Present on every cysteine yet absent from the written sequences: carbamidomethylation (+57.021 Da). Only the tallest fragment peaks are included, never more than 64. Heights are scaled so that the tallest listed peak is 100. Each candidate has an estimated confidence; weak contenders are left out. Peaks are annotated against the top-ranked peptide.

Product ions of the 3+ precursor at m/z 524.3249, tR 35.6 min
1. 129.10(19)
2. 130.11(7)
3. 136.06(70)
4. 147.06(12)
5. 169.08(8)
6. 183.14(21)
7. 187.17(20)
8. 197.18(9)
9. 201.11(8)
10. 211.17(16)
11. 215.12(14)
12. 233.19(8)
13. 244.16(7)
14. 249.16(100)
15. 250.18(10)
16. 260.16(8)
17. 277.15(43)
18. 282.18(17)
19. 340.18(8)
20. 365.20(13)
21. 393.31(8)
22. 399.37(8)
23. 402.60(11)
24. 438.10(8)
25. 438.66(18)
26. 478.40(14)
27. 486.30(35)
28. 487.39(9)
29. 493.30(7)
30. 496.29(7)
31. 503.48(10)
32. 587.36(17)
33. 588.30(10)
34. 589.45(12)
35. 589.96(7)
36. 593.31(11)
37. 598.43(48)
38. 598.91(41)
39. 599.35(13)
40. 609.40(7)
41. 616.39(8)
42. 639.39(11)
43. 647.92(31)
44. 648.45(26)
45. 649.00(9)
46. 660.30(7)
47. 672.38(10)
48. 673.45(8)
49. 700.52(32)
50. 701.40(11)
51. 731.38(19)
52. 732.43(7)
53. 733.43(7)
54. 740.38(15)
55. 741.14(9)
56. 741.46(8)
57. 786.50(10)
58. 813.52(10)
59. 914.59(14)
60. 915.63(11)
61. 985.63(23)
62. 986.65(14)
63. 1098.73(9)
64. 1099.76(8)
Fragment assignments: 147.06 [y1 +K], 486.30 [y4 +PNK], 587.36 [y5 +T], 700.52 [y6 +I], 813.52 [y7 +I], 914.59 [y8 +T], 985.63 [y9 +A], 1098.73 [y10 +L], 598.43 [y11++ +P], 647.92 [y12++ +V], 277.15 [b2 +YI], 129.10 [y1-H2O], 589.45 [y11-H2O++], 260.16 [b2-NH3], 249.16 [a2], 136.06 [Imm-Y], 487.39 [y4 isotope], 701.40 [y6 isotope], 986.65 [y9 isotope]
Rank 1: YIVPLATIITPNKK
Certainty: 0.99
Next best: none in contention
PTMs: none | Theoretical neutral mass: 1569.9494 Da | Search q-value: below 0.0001 | Protein: Bifunctional thiamine biosynthesis protein ThiDN (Nmar_0542, A9A225) | Order taken from the database: Y1-I2, P11-K13

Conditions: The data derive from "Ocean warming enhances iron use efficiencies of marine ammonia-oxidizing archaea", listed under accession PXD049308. The sample was obtained from Nitrosopumilus maritimus SCM1. Sample conditions: strain: SCM1; material: whole cells; medium: trace metal clean medium with 1 mM ammonia. The protease here was trypsin. The measurements were made on Orbitrap Fusion. Fragment m/z values are accurate only to about 0.5.